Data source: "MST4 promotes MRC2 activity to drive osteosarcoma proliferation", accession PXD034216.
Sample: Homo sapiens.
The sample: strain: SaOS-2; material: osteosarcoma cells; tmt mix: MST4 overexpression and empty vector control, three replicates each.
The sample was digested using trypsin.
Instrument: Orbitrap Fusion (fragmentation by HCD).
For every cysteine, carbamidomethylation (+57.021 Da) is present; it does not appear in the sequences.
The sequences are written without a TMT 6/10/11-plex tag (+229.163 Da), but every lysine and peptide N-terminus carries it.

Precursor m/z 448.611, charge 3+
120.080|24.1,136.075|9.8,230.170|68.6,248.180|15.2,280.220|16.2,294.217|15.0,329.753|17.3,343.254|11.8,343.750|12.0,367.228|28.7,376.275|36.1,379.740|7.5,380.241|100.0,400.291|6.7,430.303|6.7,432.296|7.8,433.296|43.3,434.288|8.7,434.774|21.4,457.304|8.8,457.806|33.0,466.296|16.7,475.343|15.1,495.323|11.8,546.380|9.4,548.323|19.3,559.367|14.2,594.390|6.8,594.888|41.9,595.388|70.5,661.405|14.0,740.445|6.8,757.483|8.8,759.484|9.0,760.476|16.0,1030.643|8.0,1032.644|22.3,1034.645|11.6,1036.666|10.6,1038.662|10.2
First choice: HVFGQAVK (0.99)
Chemical formula: C57[13C]8H104N14[15N]2O14 | Calculated monoisotopic mass: 1342.8127 Da | Intensity explained: 24% | Source protein: Coronin-1C (CORO1C, Q9ULV4) | Protein positions: 12-19
Ions assigned:
m/z 230.170: whole tag
m/z 376.275: y1
m/z 367.228: b1
m/z 120.080: imm F
m/z 466.296: b2
m/z 475.343: y2
m/z 546.380: y3